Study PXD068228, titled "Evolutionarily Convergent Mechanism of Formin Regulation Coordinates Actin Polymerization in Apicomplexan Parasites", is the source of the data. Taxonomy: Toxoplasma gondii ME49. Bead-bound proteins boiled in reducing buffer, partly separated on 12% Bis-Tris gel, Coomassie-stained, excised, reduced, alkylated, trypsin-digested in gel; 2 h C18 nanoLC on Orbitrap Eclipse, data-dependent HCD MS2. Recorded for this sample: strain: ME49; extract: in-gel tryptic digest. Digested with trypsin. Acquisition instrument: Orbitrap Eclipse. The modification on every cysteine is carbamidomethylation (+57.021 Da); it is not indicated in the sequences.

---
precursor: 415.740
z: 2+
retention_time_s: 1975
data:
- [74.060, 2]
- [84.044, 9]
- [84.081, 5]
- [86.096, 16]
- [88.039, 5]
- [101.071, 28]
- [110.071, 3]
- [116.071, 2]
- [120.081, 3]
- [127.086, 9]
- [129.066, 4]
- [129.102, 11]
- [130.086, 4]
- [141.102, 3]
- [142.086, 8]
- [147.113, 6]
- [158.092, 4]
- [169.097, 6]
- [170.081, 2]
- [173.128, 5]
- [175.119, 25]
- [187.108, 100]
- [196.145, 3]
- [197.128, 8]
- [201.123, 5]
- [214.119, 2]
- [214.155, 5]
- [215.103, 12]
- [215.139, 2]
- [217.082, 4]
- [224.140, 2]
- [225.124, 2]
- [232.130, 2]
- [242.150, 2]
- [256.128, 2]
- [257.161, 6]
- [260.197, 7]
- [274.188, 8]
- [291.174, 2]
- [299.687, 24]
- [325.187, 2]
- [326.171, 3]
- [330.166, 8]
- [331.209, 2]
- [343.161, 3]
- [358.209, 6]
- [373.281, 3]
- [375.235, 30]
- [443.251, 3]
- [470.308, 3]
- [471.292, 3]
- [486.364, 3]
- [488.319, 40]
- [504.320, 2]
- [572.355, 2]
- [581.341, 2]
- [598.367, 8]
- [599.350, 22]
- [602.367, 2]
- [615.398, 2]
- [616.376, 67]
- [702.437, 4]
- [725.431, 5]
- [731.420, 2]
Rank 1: DVQLTVR (99%)
Modified residues: none; Calculated mass: 829.4658 Da; Explained intensity: 77%; Backbone bonds with an ion: 5 of 6; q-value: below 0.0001; From protein: Formate-nitrite transporter 1 (TGME49_209800, A0A125YSC7); Protein positions: 351-357; Protein's organism: Toxoplasma gondii; Residues whose order the peaks leave open: D1-V2
Annotated peaks: y1 at 175.119; y2 at 274.188; y3 at 375.235; y4 at 488.319; y5 at 616.376; b2 at 215.103; b3 at 343.161; y1-NH3 at 158.092; y2-NH3 at 257.161; y3-NH3 at 358.209; y4-H2O at 470.308; y4-NH3 at 471.292; y5-H2O at 598.367; y5-NH3 at 599.350; y5-H2O^2 at 299.687; a1 at 88.039; a2 at 187.108; TV-CO internal at 173.128; LT-H2O internal at 197.128; TV internal at 201.123; QL-CO internal at 214.155; LT internal at 215.139; QL internal at 242.150; imm. T at 74.060; imm. Q-NH3 at 84.044; imm. L/I at 86.096; imm. Q at 101.071